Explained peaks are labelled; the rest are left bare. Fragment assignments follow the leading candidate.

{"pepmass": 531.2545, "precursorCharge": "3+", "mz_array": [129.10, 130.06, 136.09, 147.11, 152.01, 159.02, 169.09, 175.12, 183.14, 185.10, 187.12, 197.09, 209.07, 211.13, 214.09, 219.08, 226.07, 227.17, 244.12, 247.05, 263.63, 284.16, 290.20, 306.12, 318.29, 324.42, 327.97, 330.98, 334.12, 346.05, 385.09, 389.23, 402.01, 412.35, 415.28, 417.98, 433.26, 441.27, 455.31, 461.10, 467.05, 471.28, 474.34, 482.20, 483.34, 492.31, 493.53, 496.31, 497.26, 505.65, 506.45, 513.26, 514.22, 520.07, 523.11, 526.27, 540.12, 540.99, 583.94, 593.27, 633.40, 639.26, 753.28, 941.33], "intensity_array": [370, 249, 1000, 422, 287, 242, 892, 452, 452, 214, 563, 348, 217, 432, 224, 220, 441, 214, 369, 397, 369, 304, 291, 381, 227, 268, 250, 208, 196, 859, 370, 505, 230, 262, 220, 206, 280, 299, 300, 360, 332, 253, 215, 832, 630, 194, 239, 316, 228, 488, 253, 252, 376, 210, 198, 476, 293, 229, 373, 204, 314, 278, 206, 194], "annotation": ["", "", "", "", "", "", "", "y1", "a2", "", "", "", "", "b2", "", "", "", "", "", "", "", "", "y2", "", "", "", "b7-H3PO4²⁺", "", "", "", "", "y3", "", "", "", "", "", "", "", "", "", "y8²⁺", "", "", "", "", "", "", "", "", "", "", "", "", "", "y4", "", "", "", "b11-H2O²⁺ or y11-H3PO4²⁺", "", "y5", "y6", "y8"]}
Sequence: LPVSSS(ph)TSNLHVDR, probability 40%; alternatively LPVS(ph)SSTSNLHVDR, probability 30%; alternatively LPVSS(ph)STSNLHVDR, probability 20%; alternatively LPVSSSTS(ph)NLHVDR, probability 5%
Positional isomers that this scan does not fully resolve.
Taxon: Mus musculus

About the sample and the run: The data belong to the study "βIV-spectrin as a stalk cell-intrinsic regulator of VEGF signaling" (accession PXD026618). Origin (species): Mus musculus. Sample details: material: endothelial cells; extract: phosphopeptide enrichment, TiO2. Measured on Orbitrap Fusion Lumos. Fragment tolerance: 0.5 m/z.